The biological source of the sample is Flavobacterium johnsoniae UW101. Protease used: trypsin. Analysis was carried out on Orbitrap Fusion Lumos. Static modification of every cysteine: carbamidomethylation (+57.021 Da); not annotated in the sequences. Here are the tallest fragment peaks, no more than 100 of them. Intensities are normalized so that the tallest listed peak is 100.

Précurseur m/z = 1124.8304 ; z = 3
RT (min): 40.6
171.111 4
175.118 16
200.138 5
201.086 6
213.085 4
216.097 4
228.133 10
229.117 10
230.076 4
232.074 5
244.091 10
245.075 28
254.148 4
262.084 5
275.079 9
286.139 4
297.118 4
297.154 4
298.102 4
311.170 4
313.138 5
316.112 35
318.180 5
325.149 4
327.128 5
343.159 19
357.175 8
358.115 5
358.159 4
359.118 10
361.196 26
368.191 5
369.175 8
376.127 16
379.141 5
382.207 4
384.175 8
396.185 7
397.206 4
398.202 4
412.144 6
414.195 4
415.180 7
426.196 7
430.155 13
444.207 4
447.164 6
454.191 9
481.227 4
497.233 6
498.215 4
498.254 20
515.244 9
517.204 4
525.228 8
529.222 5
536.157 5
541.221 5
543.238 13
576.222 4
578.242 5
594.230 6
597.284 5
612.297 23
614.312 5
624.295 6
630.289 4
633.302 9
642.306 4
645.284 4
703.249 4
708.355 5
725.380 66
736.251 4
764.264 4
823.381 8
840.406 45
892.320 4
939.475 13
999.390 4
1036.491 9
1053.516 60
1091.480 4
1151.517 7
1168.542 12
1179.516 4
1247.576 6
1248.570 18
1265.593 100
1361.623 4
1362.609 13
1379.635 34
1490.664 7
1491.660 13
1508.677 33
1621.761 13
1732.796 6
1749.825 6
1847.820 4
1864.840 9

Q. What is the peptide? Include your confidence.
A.
1) GGIDEAVFACNTCIDQIENPDNVDLNHWR (0.98)

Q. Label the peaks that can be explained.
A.
GI internal 171.11
y(1) 175.12
a(3) 200.14
EA internal 201.09
PD internal 213.09
NT internal 216.10
b(3) 228.13
ID internal 229.12
DN internal 230.08
AC internal 232.07
DQ internal 244.09
DE internal 245.08
TC internal 262.08
CN internal 275.08
GID internal 286.14
DEA-H2O internal 298.10
DEA internal 316.11
AVF internal 318.18
b(4)-H2O 325.15
NPD internal 327.13
b(4) 343.16
IDQ internal 357.18
CNT-H2O internal 358.12
IDE internal 358.16
y(2) 361.20
CNT internal 376.13
FAC internal 379.14
GIDE internal 415.18
PDNV internal 426.20
ACNT internal 447.16
b(5)-H2O 454.19
y(3)-NH3 481.23
y(3) 498.25
a(6) 515.24
CIDQ internal 517.20
b(6)-H2O 525.23
CNTC internal 536.16
PDNVD internal 541.22
b(6) 543.24
y(4) 612.30
a(7) 614.31
b(7)-H2O 624.30
y(10)++ 633.30
b(7) 642.31
y(5)-NH3 708.36
y(5) 725.38
y(6)-NH3 823.38
y(6) 840.41
y(7) 939.48
y(8)-NH3 1036.49
y(8) 1053.52
y(9)-NH3 1151.52
y(9) 1168.54
y(10)-H2O 1247.58
y(10)-NH3 1248.57
y(10) 1265.59
y(11)-H2O 1361.62
y(11)-NH3 1362.61
y(11) 1379.64
y(12)-H2O 1490.66
y(12)-NH3 1491.66
y(12) 1508.68
y(13) 1621.76
y(14)-NH3 1732.80
y(14) 1749.83
y(15)-NH3 1847.82